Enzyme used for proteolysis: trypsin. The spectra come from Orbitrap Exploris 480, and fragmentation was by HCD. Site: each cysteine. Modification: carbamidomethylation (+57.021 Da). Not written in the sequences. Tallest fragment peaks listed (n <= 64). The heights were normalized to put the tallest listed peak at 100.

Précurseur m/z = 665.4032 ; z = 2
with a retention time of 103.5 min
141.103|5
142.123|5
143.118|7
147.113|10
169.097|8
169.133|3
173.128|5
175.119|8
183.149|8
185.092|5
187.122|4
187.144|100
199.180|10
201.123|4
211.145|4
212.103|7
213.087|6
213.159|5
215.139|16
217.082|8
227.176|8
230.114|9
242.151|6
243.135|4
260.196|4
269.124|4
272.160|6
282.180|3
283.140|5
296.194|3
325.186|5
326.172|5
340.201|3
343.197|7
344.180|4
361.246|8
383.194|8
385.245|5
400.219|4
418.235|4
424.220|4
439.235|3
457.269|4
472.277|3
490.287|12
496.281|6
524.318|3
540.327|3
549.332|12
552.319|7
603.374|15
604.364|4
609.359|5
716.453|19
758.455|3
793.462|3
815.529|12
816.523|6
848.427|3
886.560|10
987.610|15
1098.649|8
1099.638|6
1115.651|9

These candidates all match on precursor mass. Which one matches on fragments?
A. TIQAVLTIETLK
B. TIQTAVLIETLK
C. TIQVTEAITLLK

Selected: B, TIQTAVLIETLK. Matched b and y ions by option: 9 for A, 11 for B and 6 for C.

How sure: 0.99
Matched peaks:
mz,ion
147.11,y1
187.14,a2
199.18,int LI-CO
212.10,int QT-H2O
213.16,int VL
215.14,b2
227.18,int LI
230.11,int QT
242.15,int IQ
243.14,int IE
260.20,y2
272.16,int TAV
325.19,b3-H2O
326.17,b3-NH3
343.20,b3
344.18,int IET
361.25,y3
385.25,int TAVL
400.22,int QTAV
457.27,int LIET
472.28,y4-H2O
490.29,y4
549.33,y10-H2O(2+)
603.37,y5
716.45,y6
815.53,y7
886.56,y8
987.61,y9
1098.65,y10-NH3